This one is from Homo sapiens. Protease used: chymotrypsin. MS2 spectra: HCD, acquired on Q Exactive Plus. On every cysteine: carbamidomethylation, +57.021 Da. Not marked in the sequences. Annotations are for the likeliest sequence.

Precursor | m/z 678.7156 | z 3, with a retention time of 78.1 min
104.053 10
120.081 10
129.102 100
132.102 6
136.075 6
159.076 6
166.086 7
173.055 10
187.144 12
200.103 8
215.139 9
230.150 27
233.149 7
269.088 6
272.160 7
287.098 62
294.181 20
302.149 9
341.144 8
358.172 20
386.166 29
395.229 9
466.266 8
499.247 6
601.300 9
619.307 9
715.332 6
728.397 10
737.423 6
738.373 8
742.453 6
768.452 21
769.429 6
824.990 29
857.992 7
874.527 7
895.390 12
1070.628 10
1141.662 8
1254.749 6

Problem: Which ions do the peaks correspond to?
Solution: 120.081 is immonium F | 159.076 is internal SA | 166.086 is y1 | 173.055 is b2 | 187.144 is internal IT-CO | 215.139 is internal IT | 230.150 is internal TK | 269.088 is b3-H2O | 272.160 is internal SAI | 287.098 is b3 | 294.181 is y2 | 358.172 is a4 | 386.166 is b4 | 395.229 is y3 | 466.266 is y4 | 499.247 is b5 | 728.397 is b15 2+ | 737.423 is y7 | 768.452 is y15 2+ | 824.990 is y16 2+ | 874.527 is y17 2+

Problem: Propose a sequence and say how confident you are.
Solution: DGNVITAKRTAAVSAIATKF (confidence 99%)

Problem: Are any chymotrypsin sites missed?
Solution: None were missed.

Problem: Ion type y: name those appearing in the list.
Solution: y1, y2, y3, y4, y7, y15, y16 and y17.

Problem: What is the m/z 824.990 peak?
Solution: For m/z 824.990, the assignment is y16 2+: the last 16 residues (ITAKRTAAVSAIATKF), charge 2+.